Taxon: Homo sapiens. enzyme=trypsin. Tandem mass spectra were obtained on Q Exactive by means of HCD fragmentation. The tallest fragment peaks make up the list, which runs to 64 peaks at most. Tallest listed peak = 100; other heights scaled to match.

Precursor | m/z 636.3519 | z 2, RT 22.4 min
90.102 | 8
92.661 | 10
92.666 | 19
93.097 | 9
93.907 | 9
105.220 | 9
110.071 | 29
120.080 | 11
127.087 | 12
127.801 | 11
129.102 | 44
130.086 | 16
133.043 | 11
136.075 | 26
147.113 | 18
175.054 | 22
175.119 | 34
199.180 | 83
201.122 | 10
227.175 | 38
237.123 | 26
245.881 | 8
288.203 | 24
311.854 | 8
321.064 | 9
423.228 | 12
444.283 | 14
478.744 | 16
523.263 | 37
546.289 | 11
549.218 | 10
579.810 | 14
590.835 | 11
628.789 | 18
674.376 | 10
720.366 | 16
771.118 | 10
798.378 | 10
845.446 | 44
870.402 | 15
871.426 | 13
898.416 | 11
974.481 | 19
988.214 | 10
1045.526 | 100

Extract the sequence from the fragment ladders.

The precursor appears at m/z 636.3519 with charge 2+; its neutral mass is 1270.689 Da.

The y series is read from the C-terminus and starts from water plus a proton (19.018):
y1 175.119: +156.101 = R
y2 288.203: +113.084 = L/I
y4 546.289: +258.086 = perhaps E + E
y5 674.376: +128.087 = K
y7 845.446: +171.070 = possibly G + N
y8 974.481: +129.035 = E
y9 1045.526: +71.045 = A
The whole peptide (MH+) lies 226.17 above the last y ion, matching perhaps L/I + L/I

From these steps alone: [226.17]AE[171.070]K[258.086]LR. Any L could be I.

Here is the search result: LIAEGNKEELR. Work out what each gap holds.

226.17: LI, 226.168 by calculation
171.070: GN, 171.064 by calculation
258.086: EE, 258.085 by calculation
Calculated mass 1270.688 Da; observed 1270.689 Da.

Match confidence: almost certain, 99%
Ions assigned:
* 175.12 = y1
* 199.18 = a2
* 227.18 = b2
* 288.20 = y2
* 423.23 = y7²⁺
* 478.74 = y8-H2O²⁺
* 523.26 = y9²⁺
* 546.29 = y4
* 579.81 = y10²⁺
* 674.38 = y5
* 845.45 = y7
* 974.48 = y8
* 1045.53 = y9